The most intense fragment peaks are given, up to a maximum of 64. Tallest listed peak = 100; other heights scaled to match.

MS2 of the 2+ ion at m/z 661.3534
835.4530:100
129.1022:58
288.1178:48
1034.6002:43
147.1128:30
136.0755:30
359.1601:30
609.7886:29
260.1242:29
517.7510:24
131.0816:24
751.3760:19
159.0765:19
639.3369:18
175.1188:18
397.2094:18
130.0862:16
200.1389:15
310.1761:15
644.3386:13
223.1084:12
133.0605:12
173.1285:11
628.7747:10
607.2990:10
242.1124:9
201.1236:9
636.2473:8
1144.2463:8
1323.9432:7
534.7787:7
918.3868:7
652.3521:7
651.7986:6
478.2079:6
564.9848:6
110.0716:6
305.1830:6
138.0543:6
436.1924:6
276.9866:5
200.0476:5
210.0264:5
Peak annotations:
y1: 147.11
y2: 310.18
y3: 397.21
y5: 639.34
y7: 835.45
y9: 1034.60
b1: 159.08
b2: 288.12
b3: 359.16
y1-H2O: 129.10
y1-NH3: 130.09
a1: 131.08
a2: 260.12
precursor-H2O^2: 652.35
internal IS-CO: 173.13
internal AK: 200.14
internal IS: 201.12
Y immonium: 136.08
Ranking:
1) (+57.02)-TEAKPVEISYK 0.80
2) TE(+57.02)AKPVEISYK 0.10
3) other 0.10
These differ only in where the modification sits.
Taxon: Flavobacterium johnsoniae | Measured neutral mass: 1320.692 Da

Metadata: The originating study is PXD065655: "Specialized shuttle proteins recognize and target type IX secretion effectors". Sample organism: Flavobacterium johnsoniae. The sample: strain: CJ1827 (streptomycin-resistant derivative of ATCC 17061); material: cell lysate; medium: Casitone Yeast Extract (CYE); extract: anti-GFP co-immunoprecipitation after DSSO cross-linking. The digesting enzyme was trypsin. Spectra were acquired on Q Exactive Plus. Processing: isotope clusters collapsed and converted to charge 1; other peaks left as measured.